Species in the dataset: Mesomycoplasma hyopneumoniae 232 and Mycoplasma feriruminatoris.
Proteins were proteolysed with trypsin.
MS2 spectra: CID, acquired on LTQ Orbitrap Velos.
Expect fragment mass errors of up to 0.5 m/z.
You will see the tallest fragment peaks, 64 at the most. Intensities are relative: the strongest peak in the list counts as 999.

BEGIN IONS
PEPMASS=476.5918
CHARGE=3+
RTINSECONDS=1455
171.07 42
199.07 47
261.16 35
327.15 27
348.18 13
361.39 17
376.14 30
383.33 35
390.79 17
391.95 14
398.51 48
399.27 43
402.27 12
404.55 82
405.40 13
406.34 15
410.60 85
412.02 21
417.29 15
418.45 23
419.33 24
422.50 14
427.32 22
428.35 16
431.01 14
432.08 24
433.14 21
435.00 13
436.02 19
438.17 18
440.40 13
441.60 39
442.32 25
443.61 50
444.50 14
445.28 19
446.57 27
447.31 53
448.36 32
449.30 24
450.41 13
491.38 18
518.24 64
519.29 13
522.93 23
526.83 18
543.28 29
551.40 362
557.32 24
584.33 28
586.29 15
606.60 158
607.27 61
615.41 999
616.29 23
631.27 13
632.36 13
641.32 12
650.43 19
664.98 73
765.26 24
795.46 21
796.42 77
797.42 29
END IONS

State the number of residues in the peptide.
Number of residues: 13.

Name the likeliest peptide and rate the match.
1. VVQGERQLAADNK (confidence 0.99)

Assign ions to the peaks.
615.41 is y_11^2+; 551.40 is y_10^2+; 606.60 is y_11-18^2+ or y_11-17^2+; 410.60 is y_11^3+; 404.55 is y_11-18^3+; 664.98 is y_12^2+; 518.24 is y_5; 199.07 is b_2; 171.07 is a_2; 261.16 is y_2; 376.14 is y_3; 584.33 is b_11^2+; 327.15 is b_3; 522.93 is y_9^2+; 519.29 is y_5 M+1

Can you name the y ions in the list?
y2, y3, y5, y9, y10, y11 and y12.

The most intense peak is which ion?
The m/z 615.41 peak is y_11^2+, meaning the last 11 residues (QGERQLAADNK), charge 2+.

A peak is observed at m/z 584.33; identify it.
m/z 584.33 is identified as b_11^2+, representing the first 11 residues (VVQGERQLAAD), charge 2+.

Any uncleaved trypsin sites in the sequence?
1: after R6.